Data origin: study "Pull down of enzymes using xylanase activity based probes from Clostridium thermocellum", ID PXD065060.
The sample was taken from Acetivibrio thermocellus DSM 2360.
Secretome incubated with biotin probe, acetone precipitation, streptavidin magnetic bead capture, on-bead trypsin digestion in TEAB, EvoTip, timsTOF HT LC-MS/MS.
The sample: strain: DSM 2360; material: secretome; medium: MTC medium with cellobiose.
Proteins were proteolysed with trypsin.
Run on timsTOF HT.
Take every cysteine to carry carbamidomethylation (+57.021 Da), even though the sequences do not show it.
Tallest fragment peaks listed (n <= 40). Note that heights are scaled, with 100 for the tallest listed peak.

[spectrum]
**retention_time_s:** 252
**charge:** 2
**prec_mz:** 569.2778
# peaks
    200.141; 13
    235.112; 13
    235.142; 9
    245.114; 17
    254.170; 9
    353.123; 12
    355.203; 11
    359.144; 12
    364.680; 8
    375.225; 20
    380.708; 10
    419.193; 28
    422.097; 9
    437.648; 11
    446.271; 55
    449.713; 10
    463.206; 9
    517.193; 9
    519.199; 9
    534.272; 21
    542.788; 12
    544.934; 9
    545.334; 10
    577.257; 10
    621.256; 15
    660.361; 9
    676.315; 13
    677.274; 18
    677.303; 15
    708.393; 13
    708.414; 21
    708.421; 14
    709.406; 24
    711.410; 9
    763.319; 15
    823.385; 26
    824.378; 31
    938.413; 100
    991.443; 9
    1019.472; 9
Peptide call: AKDFDDALDK (firm)
Mods: none
Molecular formula: C49H76N12O19
Monoisotopic mass: 1136.5350 Da
Explained intensity: 33%
Bonds covered: 6 of 9
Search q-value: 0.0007
Taxon: Acetivibrio thermocellus
Order not fixed by the main ion series: A1-K2, D6-A7, L8-D9
What each peak is: [(200.141, "b2"), (245.114, "y2-NH3"), (375.225, "y3"), (577.257, "b5"), (676.315, "y6"), (763.319, "b7"), (823.385, "y7"), (938.413, "y8"), (991.443, "b9")]